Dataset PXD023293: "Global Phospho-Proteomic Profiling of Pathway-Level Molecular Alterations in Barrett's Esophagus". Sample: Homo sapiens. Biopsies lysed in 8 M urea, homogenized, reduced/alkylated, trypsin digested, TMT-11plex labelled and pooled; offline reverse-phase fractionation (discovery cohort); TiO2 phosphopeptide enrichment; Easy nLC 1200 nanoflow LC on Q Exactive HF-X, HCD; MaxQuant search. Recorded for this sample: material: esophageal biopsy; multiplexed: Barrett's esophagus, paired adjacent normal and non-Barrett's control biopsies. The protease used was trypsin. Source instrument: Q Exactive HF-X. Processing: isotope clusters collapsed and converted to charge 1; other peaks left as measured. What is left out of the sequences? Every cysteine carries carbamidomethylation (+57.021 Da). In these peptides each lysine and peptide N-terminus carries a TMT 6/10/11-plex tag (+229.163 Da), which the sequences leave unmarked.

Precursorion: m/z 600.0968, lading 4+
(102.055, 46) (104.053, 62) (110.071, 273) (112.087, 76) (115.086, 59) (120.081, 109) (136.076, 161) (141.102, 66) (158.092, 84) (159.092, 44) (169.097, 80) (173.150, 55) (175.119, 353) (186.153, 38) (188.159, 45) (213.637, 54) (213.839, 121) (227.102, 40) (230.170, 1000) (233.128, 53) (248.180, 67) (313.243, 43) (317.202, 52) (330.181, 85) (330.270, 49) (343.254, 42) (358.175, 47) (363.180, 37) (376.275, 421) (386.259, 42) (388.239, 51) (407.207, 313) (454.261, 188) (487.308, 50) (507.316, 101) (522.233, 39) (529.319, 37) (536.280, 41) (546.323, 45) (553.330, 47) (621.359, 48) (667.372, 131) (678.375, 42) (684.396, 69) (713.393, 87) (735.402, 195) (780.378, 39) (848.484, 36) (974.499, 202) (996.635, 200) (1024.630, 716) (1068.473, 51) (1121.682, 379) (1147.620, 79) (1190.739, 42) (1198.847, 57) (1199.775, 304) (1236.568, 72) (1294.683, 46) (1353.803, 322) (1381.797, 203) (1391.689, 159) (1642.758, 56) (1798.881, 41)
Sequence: SHVNKPPYPALGGNMK (confidence 0.99)
Chemical formula: C100[13C]12H180N25[15N]3O27S; Precursor error: -1.1 ppm; Matched intensity: 56%; Bond coverage: 13 of 15; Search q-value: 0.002; Protein match: Plastin-1 (PLS1, Q14651); Neutral mass: 2396.358 Da; Peptide ends: one end was not made by the enzyme
Fragment assignments: 104.053 [immonium M], 110.071 [immonium H], 136.076 [immonium Y], 230.170 [whole tag], 317.202 [b1], 358.175 [internal PPY], 376.275 [y1], 454.261 [b2], 507.316 [y2], 553.330 [b3], 621.359 [y3], 667.372 [b4], 678.375 [y4], 735.402 [y5], 848.484 [y6], 996.635 [a5], 1024.630 [b5], 1121.682 [b6], 1353.803 [a8], 1381.797 [b8]